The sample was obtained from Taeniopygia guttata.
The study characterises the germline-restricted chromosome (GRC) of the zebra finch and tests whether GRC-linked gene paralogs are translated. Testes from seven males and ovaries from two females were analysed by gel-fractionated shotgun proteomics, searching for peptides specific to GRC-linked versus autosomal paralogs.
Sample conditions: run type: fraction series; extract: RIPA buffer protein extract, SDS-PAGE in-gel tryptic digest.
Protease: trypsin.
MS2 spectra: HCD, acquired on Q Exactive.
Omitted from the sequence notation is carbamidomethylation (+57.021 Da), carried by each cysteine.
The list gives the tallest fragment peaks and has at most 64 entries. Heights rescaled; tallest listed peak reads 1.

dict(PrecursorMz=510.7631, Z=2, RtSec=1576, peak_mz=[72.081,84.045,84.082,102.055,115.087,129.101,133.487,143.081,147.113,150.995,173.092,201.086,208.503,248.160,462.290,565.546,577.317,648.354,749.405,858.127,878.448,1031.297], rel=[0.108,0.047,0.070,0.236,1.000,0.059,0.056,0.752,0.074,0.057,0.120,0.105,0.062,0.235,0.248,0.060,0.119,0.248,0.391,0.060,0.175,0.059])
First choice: AAETADTITK, probability 0.99
PTMs: none
Molecular formula: C42H73N11O18
Calculated monoisotopic mass: 1019.5135 Da
Bond coverage: 7 of 9
Protein's organism: Taeniopygia guttata
Measured neutral mass: 1019.512 Da
Order not fixed by the main ion series: T7-I8
Peak identities:
mz,ion
115.087,a2
143.081,b2
749.405,y7
462.290,y4
648.354,y6
102.055,imm(E)
248.160,y2
878.448,y8
173.092,TA internal
577.317,y5
201.086,AE internal
147.113,y1
84.082,imm(K-NH3)
129.101,y1-H2O
84.045,imm(E-H2O)